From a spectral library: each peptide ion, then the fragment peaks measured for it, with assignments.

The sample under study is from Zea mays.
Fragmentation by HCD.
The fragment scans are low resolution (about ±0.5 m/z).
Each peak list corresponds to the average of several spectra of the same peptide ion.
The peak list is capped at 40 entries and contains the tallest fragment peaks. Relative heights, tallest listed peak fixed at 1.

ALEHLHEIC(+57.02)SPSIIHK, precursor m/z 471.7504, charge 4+
[129.5,0.580] / [133.9,0.311] / [136.0,0.283] / [147.2,0.352] <y1> / [156.1,0.248] / [157.2,1.000] <a2> / [175.1,0.299] / [177.1,0.337] /
[185.2,0.502] <b2> / [215.2,0.288] / [234.2,0.290] / [249.2,0.268] / [251.2,0.687] / [266.2,0.549] <y2-H2O> / [267.2,0.310] / [284.2,0.694] <y2> /
[347.6,0.256] / [357.3,0.244] / [380.3,0.452] / [397.4,0.502] <y3> / [411.4,0.321] / [415.9,0.819] <b7++> / [451.3,0.288] <b4> / [458.5,0.550] /
[469.4,0.260] / [506.9,0.430] / [510.5,0.312] <y4> / [517.3,0.238] / [541.4,0.325] / [552.4,0.354] <b9++> / [597.5,0.461] <y5> / [628.4,0.279] /
[646.4,0.253] / [659.4,0.325] / [681.5,0.322] / [694.5,0.490] <y6> / [701.5,0.255] <b6> / [759.5,0.265] / [830.5,0.420] <b7> / [943.6,0.260] <b8>
Confidence: confident

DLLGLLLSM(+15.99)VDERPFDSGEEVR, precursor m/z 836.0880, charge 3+
[175.1,0.214] <y1> / [201.2,0.620] <a2> / [229.2,0.442] <b2> / [274.2,0.309] <y2> / [284.3,0.195] / [286.1,0.129] / [297.3,0.117] / [312.3,0.177] /
[342.3,0.132] <b3> / [399.3,0.393] <b4> / [410.3,0.116] / [467.4,0.135] / [484.4,0.171] <a5> / [512.4,0.249] <b5> / [596.5,0.211] <y10++> / [661.1,0.896] <y11++> /
[676.4,0.597] <y6> / [718.6,0.125] <y12++> / [768.0,0.152] <y13++> / [769.4,0.142] / [770.5,0.138] / [809.7,0.125] / [841.7,0.172] <y14++> / [852.9,0.399] /
[853.5,0.336] / [869.6,0.126] / [885.2,0.766] <y15++> / [909.7,0.815] / [941.7,0.817] <y16++> / [966.3,1.000] / [989.2,0.118] <y17-H2O++> / [998.3,0.906] <y17++> /
[1022.8,0.234] / [1035.5,0.214] <y9> / [1051.4,0.784] / [1052.2,0.117] / [1054.8,0.188] <y18++> / [1083.4,0.785] <y19++> / [1108.0,0.248] <b20-H2O++> / [1139.9,0.156] <y20++>
Confidence: confident

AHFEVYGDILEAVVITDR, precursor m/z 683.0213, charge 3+
[129.2,0.224] / [130.1,0.193] / [136.1,0.360] <immonium Y> / [175.1,0.517] <y1> / [185.2,0.156] / [199.2,0.161] / [201.2,0.157] / [209.3,0.155] <b2> /
[215.2,0.236] / [243.1,0.229] <b4++> / [290.2,0.139] <y2> / [310.2,0.143] / [374.3,0.243] <b6++> / [391.2,0.402] <y3> / [485.3,0.263] <b4> / [504.2,0.665] <y4> /
[505.4,0.204] <y4 isotope> / [516.5,0.161] / [584.3,0.284] <b5> / [603.4,1.000] <y5> / [604.4,0.292] <y5 isotope> / [624.2,0.182] / [638.0,0.198] <b11++> / [679.6,0.143] /
[702.5,0.640] <y6> / [735.2,0.139] / [747.5,0.272] <b6> / [769.5,0.154] / [773.5,0.717] <y7> / [774.6,0.218] <y7 isotope> / [876.6,0.168] / [902.6,0.717] <y8> /
[903.5,0.189] <y8 isotope> / [909.6,0.204] / [919.5,0.848] <b8> / [920.4,0.304] <b8 isotope> / [1004.7,0.176] / [1015.7,0.147] <y9> / [1032.6,0.833] <b9> / [1033.6,0.436] <b9 isotope>
Confidence: confident

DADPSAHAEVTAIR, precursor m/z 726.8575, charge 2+
[157.1,0.051] <y1-H2O> / [159.1,0.076] <a2> / [175.1,0.122] <y1> / [183.1,0.066] / [185.1,0.055] / [187.1,0.099] <b2> / [200.1,0.070] / [209.2,0.055] /
[238.2,0.050] / [302.1,0.066] <b3> / [365.3,0.050] / [393.3,0.050] / [448.8,0.173] <y8++> / [460.4,0.076] <y4> / [484.4,0.083] <y9++> / [528.0,0.099] <y10++> /
[559.4,0.096] <y5> / [567.5,0.068] <y11-H2O++> / [576.5,1.000] <y11++> / [634.1,0.079] <y12++> / [669.7,0.052] <y13++> / [688.5,0.199] <y6> / [694.4,0.054] <b7> / [730.5,0.088] /
[731.5,0.124] / [759.6,0.450] <y7> / [760.6,0.108] <y7 isotope> / [893.6,0.077] / [894.5,0.161] <b9> / [895.6,0.055] <b9 isotope> / [896.6,0.348] <y8> / [897.6,0.103] <y8 isotope> /
[965.6,0.094] <a10> / [967.6,0.101] <y9> / [1054.6,0.115] <y10> / [1066.6,0.097] <a11> / [1151.7,0.128] <y11> / [1152.7,0.054] <y11 isotope> / [1252.7,0.116] / [1253.7,0.067]
Confidence: confident

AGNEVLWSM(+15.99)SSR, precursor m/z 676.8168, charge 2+
[120.1,0.628] / [129.1,0.497] <b2> / [130.1,0.237] / [136.1,0.260] / [159.1,0.237] <immonium W> / [175.1,0.395] <y1> / [185.1,0.262] / [215.1,0.288] <a3> /
[226.2,0.313] / [243.1,0.616] <b3> / [244.1,0.454] / [260.1,0.347] / [267.1,0.331] / [288.1,0.350] / [341.1,0.263] / [343.1,0.303] /
[355.0,0.341] <b4-NH3> / [372.1,0.508] <b4> / [383.1,0.251] / [426.2,0.405] / [454.1,0.296] <b5-NH3> / [471.2,0.280] <b5> / [519.2,0.340] / [583.2,0.541] <y5> /
[584.1,0.299] / [613.3,0.246] <y10++> / [645.3,0.272] / [705.3,0.739] / [706.2,0.244] / [732.4,0.708] / [769.3,0.798] <y6> / [770.2,0.329] <y6 isotope> /
[818.4,0.930] / [819.4,0.338] / [842.4,0.379] / [882.3,1.000] <y7> / [883.4,0.452] <y7 isotope> / [917.4,0.355] / [918.5,0.286] / [981.4,0.259] <y8>
Confidence: confident